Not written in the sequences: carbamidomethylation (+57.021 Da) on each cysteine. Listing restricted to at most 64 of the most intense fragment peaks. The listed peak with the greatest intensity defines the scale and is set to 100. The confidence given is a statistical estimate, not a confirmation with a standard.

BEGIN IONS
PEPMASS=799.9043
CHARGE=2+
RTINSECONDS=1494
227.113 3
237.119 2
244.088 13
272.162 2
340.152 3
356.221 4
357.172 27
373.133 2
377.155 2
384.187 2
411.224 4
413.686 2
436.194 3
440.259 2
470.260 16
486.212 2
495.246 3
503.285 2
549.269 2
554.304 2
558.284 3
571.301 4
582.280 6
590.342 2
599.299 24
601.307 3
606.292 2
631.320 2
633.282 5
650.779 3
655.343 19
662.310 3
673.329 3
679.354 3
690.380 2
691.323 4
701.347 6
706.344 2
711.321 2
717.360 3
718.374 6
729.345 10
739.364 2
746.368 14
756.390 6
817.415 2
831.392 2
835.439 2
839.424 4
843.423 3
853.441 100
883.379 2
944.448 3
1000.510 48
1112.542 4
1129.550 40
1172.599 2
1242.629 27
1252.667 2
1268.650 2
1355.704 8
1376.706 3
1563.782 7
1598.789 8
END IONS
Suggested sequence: NELLEFPTPFTYK, 99%
Molecular formula: C77H111N15O22
Bond coverage: 9 of 12
Peptide ends: one end was not made by the enzyme
Order not fixed by the main ion series: N1-E2, T11-K13
Annotation:
y7 853.44
y8 1000.51
y9 1129.55
b3 357.17
y10 1242.63
b5 599.30
y5 655.34
b4 470.26
b6 746.37
b2 244.09
b6-17 729.35
y11 1355.70
b5-17 582.28
a6 718.37
y6 756.39
y9-17 1112.54
y3 411.22
b3-17 340.15
y4 558.28
b7 843.42
y6-17 739.36
y7-18 835.44
internal LLEF 503.29

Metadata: enzyme=trypsin. Mass spectrometer: timsTOF Pro.